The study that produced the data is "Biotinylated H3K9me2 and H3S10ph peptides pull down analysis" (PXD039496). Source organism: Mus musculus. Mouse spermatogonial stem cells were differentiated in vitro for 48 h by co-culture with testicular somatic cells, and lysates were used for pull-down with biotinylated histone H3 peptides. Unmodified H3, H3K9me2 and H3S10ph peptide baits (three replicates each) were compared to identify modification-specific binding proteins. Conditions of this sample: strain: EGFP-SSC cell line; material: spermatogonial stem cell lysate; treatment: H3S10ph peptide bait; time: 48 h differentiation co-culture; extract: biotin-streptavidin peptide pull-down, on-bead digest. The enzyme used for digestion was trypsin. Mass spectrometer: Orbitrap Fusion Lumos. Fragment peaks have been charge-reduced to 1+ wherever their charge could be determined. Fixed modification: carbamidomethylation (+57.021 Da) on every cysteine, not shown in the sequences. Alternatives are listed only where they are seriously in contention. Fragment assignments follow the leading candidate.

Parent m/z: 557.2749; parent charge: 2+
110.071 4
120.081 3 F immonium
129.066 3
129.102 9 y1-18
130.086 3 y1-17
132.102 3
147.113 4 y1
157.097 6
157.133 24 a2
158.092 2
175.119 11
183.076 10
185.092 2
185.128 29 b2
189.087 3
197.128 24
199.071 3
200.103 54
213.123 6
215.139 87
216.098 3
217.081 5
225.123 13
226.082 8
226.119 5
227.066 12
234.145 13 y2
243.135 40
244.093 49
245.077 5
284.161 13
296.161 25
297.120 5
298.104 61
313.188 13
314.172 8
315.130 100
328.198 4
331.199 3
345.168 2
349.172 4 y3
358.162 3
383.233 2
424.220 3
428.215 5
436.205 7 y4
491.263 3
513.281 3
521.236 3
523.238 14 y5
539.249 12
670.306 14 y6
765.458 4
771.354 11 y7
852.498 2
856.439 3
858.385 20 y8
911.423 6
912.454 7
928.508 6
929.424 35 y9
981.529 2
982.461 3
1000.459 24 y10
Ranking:
1) IAASTFSSDSK (very strong)
Molecular formula: C47H76N12O19; Error: +0.3 ppm; Bond coverage: 10 of 10; From protein: U3 small nucleolar RNA-associated protein 18 homolog (Utp18, Q5SSI6); Species: Mus musculus; Stretches of unproven order: none